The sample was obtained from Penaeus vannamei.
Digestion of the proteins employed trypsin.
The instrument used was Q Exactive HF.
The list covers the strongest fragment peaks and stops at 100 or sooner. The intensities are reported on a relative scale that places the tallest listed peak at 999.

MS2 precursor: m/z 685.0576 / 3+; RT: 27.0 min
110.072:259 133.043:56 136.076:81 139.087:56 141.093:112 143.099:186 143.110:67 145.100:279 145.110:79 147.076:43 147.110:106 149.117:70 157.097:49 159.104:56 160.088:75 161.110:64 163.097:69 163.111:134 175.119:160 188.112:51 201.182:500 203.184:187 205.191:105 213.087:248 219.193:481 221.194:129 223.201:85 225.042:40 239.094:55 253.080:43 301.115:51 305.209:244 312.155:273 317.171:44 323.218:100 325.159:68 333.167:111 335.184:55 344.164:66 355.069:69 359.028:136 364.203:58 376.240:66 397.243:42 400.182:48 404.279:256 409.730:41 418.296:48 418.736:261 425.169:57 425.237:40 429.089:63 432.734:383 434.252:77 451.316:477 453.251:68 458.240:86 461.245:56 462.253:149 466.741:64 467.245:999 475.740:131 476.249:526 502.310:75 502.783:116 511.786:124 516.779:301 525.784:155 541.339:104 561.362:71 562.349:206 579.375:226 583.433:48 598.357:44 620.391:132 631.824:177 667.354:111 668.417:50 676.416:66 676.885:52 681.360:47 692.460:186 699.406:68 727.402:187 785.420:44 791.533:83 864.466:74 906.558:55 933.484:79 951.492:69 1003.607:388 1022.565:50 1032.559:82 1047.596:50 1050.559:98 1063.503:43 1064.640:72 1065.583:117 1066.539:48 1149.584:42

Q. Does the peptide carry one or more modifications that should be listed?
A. Yes, record an iTRAQ 8-plex tag on the N-terminus and an iTRAQ 8-plex tag on K13.

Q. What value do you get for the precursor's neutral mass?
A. 2052.151 Da, which is the difference m/z − 1.00728 multiplied by 3.

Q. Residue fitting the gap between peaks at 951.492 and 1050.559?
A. Taking the difference yields 99.067, in agreement with valine (V), residue mass 99.068.

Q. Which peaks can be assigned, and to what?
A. 467.245 = b6-H2O++, 476.249 = b6++, 451.316 = y1, 1003.607 = y6, 432.734 = b5++, 516.779 = b7-H2O++, 312.155 = internal VPD, 110.072 = imm H, 404.279 = b1, 213.087 = internal PD, 305.209 = cleaved tag, 579.375 = y2, 562.349 = y2-NH3, 727.402 = b4, 692.460 = y3, 631.824 = b9++, 525.784 = b7++, 541.339 = b2, 1050.559 = b7, 791.533 = y4, 1032.559 = b7-H2O, 933.484 = b6-H2O, 502.310 = y6++, 864.466 = b5, 561.362 = y2-H2O, 951.492 = b6, 699.406 = a4, 364.203 = b4++, 906.558 = y5, 1022.565 = a7, 681.360 = b10++, 598.357 = b3, 425.237 = internal PDVI

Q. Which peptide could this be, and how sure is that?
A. (itraq8)-VHGEHSVPDVIQK(itraq8) - high

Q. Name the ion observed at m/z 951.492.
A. Ion: b6. m/z: 951.492. Corresponds to the first 6 residues (VHGEHS), charge 1+.

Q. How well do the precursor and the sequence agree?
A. Taking 685.0599 as the calculated m/z, the error equals -3.3 ppm.

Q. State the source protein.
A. threonine--tRNA ligase (C7M84_018032, A0A3R7QDG2), residues 672 to 684.

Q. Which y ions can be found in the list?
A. y1, y2, y3, y4, y5 and y6.